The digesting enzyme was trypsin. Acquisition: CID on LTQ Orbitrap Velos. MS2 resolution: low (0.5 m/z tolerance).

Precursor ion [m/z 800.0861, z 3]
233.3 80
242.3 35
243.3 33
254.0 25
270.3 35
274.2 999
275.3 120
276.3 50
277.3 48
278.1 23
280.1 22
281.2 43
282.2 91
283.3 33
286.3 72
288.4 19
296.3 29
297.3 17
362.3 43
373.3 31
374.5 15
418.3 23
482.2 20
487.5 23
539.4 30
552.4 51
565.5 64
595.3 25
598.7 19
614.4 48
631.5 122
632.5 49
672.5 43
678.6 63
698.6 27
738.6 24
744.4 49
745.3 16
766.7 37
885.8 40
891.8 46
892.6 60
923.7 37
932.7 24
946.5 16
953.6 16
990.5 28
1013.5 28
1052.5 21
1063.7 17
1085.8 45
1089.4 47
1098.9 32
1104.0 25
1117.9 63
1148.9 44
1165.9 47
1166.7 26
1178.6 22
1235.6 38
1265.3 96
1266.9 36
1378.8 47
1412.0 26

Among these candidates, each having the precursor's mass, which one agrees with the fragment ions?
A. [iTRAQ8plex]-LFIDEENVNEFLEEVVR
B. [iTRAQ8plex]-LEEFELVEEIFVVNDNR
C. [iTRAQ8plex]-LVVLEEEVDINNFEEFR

Option: A; peptide: [iTRAQ8plex]-LFIDEENVNEFLEEVVR. Match counts for b and y ions: 12 for A, 2 for B and 4 for C.

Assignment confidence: 99%
Ions assigned: 274.2: y2; 631.5: y5; 565.5: b2; 678.6: b3; 744.4: y6; 632.5: y5 M+1; 614.4: y5-NH3; 1165.9: b7; 1378.8: b9; 373.3: y3; 418.3: b1; 745.3: y6 M+1